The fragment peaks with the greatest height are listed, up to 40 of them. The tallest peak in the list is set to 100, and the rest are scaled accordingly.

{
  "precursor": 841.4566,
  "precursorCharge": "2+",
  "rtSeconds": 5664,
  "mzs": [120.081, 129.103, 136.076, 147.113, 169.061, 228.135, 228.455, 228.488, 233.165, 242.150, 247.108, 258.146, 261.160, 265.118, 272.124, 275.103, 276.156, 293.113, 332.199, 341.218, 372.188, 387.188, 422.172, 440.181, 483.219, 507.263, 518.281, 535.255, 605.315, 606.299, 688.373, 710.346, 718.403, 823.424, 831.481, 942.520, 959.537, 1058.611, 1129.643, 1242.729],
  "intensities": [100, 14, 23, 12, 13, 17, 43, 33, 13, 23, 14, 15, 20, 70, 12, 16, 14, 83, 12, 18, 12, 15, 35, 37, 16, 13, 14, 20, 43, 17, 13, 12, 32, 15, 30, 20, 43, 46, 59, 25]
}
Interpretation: EYFLAVQILSLEEK (99%)
Elemental formula: C79H124N16O24
Calculated monoisotopic mass: 1680.8974 Da
Error: +0.7 ppm
Matched intensity: 82%
Bonds covered: 11 of 13
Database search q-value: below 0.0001
Source protein: PWWP domain-containing DNA repair factor 3A (PWWP3A, Q2TAK8)
Protein positions: 35-48
Species: Homo sapiens
Stretches of unproven order: E1-Y2, L11-E12
Fragment annotation: F immonium at 120.081, y1-18 at 129.103, Y immonium at 136.076, y1 at 147.113, int. VQ at 228.135, int. FL-28 at 233.165, int. QI at 242.150, y2-18 at 258.146, int. FL at 261.160, a2 at 265.118, b2-18 at 275.103, y2 at 276.156, b2 at 293.113, int. FLA at 332.199, int. VQI at 341.218, y3-18 at 387.188, b3-18 at 422.172, b3 at 440.181, y4 at 518.281, b4-18 at 535.255, y5 at 605.315, b5-18 at 606.299, y6 at 718.403, y7 at 831.481, y8-17 at 942.520, y8 at 959.537, y9 at 1058.611, y10 at 1129.643, y11 at 1242.729

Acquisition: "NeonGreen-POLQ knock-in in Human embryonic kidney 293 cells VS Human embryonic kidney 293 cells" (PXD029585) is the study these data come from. Sampled organism(s): Homo sapiens. Recorded for this sample: strain: HEK-293T; material: nuclear extract; extract: mNeonGreen-Trap immunoprecipitation. Enzyme used for proteolysis: trypsin. Spectra were recorded on Orbitrap Exploris 480 using HCD fragmentation.